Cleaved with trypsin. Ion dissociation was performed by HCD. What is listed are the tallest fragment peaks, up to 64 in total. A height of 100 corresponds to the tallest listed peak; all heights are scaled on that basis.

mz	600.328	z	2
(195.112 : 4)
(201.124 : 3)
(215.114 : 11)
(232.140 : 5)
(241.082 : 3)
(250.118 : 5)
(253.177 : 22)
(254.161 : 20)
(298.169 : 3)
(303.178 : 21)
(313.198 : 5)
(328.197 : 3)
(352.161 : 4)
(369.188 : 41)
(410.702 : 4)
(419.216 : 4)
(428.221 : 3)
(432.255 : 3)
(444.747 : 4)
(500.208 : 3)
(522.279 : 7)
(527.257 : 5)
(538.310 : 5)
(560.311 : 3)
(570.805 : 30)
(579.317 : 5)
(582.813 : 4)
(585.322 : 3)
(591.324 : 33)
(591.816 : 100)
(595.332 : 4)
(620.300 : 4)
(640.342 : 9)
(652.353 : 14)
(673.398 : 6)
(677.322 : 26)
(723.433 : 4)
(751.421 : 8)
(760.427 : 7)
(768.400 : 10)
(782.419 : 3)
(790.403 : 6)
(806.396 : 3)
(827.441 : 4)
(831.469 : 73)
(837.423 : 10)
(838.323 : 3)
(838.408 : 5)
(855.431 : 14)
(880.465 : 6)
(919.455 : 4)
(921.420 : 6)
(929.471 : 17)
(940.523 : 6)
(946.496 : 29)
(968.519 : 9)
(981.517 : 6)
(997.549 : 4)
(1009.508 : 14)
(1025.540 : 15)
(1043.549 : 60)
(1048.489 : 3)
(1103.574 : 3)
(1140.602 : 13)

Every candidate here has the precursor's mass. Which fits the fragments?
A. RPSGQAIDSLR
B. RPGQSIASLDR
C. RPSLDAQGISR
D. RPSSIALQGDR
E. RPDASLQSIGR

Option E: RPDASLQSIGR. The matched b and y ions number 5 for A, 5 for B, 9 for C, 6 for D and 18 for E.

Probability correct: 0.99
Fragment annotation:
internal SL 201.124
y2-NH3 215.114
y2 232.140
b2 254.161
y3-NH3 328.197
b3-NH3 352.161
b3 369.188
b8-H2O 2+ 419.216
b8 2+ 428.221
y4 432.255
y10 2+ 522.279
b5 527.257
y5 560.311
precursor-H2O 2+ 591.324
precursor-NH3 2+ 591.816
b6 640.342
y6 673.398
y7 760.427
b7 768.400
a8 827.441
y8 831.469
b8-H2O 837.423
b8-NH3 838.408
b8 855.431
y9-NH3 929.471
a9 940.523
y9 946.496
b9 968.519
a10 997.549
b10 1025.540
y10 1043.549